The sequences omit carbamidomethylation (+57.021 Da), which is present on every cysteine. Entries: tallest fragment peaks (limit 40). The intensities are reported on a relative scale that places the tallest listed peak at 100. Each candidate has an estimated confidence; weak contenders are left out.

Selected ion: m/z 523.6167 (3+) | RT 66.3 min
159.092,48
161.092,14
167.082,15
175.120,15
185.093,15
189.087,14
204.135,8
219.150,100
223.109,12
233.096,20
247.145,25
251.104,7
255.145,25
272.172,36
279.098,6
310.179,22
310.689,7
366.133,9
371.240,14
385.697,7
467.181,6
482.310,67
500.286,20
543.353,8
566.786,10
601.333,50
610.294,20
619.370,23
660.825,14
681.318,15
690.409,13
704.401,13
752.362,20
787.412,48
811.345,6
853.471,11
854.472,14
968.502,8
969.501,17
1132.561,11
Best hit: FVLKDTIAANGEYK
ID confidence: strong
Other possibilities: nothing close
Molecular formula: C72H113N17O22
Calculated monoisotopic mass: 1567.8246 Da
Precursor mass error: +2.3 ppm
Matched intensity: 26%
Cleavages seen: 6 of 13
Neutral mass: 1567.828 Da
Order not fixed by the main ion series: F1-V2, L3-T6, N10-E12, Y13-K14
What each peak is: 219.150 a2; 247.145 b2; 310.179 y2; 610.294 y5; 681.318 y6; 704.401 b6; 752.362 y7
Likely co-fragmented peptide: FVTSYDYAHPIPR (3+, m/z 522.60): 175.120 y1; 272.172 y2; 482.310 y4; 619.370 y5; 690.409 y6; 853.471 y7; 968.502 y8

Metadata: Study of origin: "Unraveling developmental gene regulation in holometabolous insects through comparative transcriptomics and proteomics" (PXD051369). Source organism: Bombyx mori. Sample details: material: whole animal; time: pupa, day 3 post-pupation; stage: pupa. Peptides were produced with trypsin as the protease. How were the spectra acquired? On Orbitrap Exploris 480, using HCD.